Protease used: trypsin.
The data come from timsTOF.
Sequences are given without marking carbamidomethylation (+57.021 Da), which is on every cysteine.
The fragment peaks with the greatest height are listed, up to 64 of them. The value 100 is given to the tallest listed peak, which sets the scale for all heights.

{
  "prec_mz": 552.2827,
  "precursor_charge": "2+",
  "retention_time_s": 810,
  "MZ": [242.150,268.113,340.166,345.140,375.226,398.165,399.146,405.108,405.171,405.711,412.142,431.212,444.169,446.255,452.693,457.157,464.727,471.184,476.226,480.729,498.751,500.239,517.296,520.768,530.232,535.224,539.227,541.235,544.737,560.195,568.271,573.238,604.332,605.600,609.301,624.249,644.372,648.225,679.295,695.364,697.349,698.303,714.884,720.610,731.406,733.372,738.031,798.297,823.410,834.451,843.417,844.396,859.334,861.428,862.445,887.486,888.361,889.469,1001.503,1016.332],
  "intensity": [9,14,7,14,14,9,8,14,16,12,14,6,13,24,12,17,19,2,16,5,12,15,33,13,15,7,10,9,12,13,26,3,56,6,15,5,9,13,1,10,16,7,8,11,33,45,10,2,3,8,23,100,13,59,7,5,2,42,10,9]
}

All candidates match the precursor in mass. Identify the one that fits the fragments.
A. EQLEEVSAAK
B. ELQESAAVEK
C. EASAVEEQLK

B; ELQESAAVEK. Number of matched b and y ions: 3 for A, 8 for B and 1 for C.

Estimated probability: 99%
Fragment matches:
- 242.150: internal AAV
- 345.140: internal QES
- 375.226: y3
- 431.212: y8++
- 446.255: y4
- 500.239: b4
- 517.296: y5
- 604.332: y6
- 733.372: y7
- 843.417: y8-H2O
- 844.396: y8-NH3
- 861.428: y8